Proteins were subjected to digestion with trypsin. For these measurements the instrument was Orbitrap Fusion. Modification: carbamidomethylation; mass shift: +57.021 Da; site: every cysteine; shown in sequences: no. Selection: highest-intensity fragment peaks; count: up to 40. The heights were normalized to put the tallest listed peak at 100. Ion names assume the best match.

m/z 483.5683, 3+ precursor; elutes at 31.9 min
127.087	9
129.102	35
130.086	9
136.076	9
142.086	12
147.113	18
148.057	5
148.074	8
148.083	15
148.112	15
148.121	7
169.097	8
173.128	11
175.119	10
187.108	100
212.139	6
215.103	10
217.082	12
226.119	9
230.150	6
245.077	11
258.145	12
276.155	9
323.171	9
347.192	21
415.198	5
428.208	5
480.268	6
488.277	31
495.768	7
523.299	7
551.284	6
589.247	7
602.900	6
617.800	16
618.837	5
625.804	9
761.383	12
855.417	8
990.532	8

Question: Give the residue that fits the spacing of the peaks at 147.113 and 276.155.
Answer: Delta = 129.042; match: glutamate (E) (residue mass 129.043).

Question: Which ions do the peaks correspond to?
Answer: y1+ = 147.113 | y2+ = 276.155 | y3+ = 347.192 | y6+ = 761.383 | y8+ = 990.532 | y8++ = 495.768 | y10++ = 617.800 | b2+ = 215.103 | y1-H2O+ = 129.102 | y1-NH3+ = 130.086 | y2-H2O+ = 258.145 | y9-H2O++ = 551.284 | a2+ = 187.108 | TK-H2O internal = 212.139 | DE-CO internal = 217.082 | TK internal = 230.150 | DE internal = 245.077 | DWI internal = 415.198

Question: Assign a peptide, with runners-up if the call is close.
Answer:
1. DVDETKDWIAEK, 99%

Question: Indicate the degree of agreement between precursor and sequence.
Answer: Taking 483.5683 as the calculated m/z, the error equals 0.0 ppm.

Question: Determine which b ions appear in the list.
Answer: b2.

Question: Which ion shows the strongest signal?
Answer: Ion a2+ is the peak at m/z 187.108: the first 2 residues (DV), charge 1+, minus CO.